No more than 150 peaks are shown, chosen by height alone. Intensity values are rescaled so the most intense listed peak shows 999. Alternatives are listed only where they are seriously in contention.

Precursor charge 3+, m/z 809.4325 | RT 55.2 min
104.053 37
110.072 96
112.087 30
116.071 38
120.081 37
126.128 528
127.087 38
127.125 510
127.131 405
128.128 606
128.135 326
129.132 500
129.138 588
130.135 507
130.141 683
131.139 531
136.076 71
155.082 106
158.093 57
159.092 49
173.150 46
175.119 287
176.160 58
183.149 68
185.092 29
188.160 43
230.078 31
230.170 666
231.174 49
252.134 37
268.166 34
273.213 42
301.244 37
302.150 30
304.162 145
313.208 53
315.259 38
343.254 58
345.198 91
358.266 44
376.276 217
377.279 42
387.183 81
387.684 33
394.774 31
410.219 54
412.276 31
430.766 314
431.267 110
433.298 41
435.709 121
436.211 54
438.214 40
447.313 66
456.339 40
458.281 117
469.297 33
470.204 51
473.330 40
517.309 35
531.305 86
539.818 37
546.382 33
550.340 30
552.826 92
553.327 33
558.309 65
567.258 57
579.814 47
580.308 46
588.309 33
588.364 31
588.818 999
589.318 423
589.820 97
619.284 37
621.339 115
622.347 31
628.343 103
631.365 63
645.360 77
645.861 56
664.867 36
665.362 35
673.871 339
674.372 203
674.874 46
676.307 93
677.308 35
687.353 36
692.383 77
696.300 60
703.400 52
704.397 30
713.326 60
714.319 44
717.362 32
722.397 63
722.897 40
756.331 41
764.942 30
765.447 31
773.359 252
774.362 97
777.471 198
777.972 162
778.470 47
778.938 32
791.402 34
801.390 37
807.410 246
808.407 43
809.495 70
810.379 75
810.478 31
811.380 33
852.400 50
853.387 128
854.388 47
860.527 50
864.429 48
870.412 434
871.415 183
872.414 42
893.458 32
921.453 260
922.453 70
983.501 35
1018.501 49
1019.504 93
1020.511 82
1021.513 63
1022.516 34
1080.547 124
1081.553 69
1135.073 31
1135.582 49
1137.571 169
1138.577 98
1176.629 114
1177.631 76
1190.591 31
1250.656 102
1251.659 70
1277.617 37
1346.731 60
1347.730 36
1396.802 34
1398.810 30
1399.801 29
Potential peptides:
#1 [TMT6plex]-GK[TMT6plex]TDSNDLGPLPPGWEER 0.99
Modifications: a TMT 6/10/11-plex tag on the N-terminus and a TMT 6/10/11-plex tag on K2 | Molecular formula: C101[13C]8H170N26[15N]2O34 | Theoretical neutral mass: 2425.2643 Da | Precursor error: +4.7 ppm | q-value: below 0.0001 | Source protein: E3 ubiquitin-protein ligase NEDD4 (Nedd4, P46935) | Species: Mus musculus
Ions assigned: 175.119 [y1], 304.162 [y2], 619.284 [y4], 676.307 [y5], 773.359 [y6], 387.183 [y6 2+], 870.412 [y7], 435.709 [y7 2+], 983.501 [y8], 1080.547 [y9], 1137.571 [y10], 1250.656 [y11], 860.527 [b4], 430.766 [b4 2+], 531.305 [b6 2+], 1176.629 [b7], 588.818 [b7 2+], 645.360 [b8 2+], 1346.731 [b9], 673.871 [b9 2+], 722.397 [b10 2+], 778.938 [b11 2+], 158.093 [y1-NH3], 756.331 [y6-NH3], 852.400 [y7-H2O], 853.387 [y7-NH3], 579.814 [b7-H2O 2+], 580.308 [b7-NH3 2+], 664.867 [b9-H2O 2+], 127.087 [internal GP-CO], 155.082 [internal GP], 230.078 [internal ND], 252.134 [internal PPG], 268.166 [internal LGP], 438.214 [internal PPGW], 470.204 [internal PGWE], 567.258 [internal PPGWE], 696.300 [internal PPGWEE], 112.087 [imm. R-NH3], 159.092 [imm. W], 230.170 [whole tag], 126.128 [tag reporter], 127.125 [tag reporter], 127.131 [tag reporter], 128.128 [tag reporter], 128.135 [tag reporter], 129.132 [tag reporter], 129.138 [tag reporter], 130.135 [tag reporter], 130.141 [tag reporter], 131.139 [tag reporter], 231.174 [whole tag M+1], 387.684 [y6 2+ M+1], 431.267 [b4 2+ M+1], 436.211 [y7 2+ M+1], 589.318 [b7 2+ M+1], 589.820 [b7 2+ M+2], 645.861 [b8 2+ M+1], 674.372 [b9 2+ M+1], 674.874 [b9 2+ M+2], 677.308 [y5 M+1], 722.897 [b10 2+ M+1], 774.362 [y6 M+1], 854.388 [y7-NH3 M+1], 871.415 [y7 M+1], 872.414 [y7 M+2], 1081.553 [y9 M+1], 1138.577 [y10 M+1], 1177.631 [b7 M+1], 1251.659 [y11 M+1], 1347.730 [b9 M+1]

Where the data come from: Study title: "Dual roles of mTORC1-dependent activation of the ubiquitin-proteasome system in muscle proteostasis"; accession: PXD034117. Sample source (organism): Mus musculus. Conditions of this sample: material: skeletal muscle. Proteins were cut into peptides with trypsin. Spectra from Q Exactive HF.